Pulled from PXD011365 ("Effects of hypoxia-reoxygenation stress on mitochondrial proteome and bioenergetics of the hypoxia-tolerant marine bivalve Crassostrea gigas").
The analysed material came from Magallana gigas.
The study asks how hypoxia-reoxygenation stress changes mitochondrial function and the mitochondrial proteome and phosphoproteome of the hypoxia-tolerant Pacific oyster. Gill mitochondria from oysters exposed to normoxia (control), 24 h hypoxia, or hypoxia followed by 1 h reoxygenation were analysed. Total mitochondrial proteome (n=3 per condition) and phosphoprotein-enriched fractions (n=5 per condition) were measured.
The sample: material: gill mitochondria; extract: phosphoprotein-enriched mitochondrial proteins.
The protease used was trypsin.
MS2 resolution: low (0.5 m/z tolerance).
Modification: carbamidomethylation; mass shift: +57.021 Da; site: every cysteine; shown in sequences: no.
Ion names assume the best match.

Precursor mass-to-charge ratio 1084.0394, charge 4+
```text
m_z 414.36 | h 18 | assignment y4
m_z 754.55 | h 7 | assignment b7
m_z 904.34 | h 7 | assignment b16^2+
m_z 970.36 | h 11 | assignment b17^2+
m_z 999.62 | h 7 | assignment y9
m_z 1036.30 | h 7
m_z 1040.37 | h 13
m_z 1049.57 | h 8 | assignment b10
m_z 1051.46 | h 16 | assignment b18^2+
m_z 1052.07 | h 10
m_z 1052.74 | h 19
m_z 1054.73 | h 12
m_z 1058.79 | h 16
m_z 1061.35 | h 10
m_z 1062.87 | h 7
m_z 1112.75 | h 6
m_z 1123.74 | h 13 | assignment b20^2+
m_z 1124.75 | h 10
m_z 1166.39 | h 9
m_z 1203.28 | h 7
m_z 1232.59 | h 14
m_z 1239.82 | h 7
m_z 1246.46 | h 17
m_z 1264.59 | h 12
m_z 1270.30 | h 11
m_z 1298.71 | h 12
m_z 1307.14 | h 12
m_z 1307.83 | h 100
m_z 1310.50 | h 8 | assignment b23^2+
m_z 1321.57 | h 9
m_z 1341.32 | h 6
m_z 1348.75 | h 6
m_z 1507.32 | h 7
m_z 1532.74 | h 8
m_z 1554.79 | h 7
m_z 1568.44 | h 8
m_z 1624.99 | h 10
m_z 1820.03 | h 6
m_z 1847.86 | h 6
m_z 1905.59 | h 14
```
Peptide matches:
#1 SAIRDPNPVVCLENEIMYGSPFEISDEALSPDFLIPIGK (0.90)
Elemental formula: C194H302N46O62S2; Precursor error: -1.1 ppm; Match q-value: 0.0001; Precursor neutral mass: 4332.128 Da; Residues whose order the peaks leave open: S1-N7, P8-V10, C11-I16, G19-S20, P21-E23, I24-S30, P31-I35, P36-K39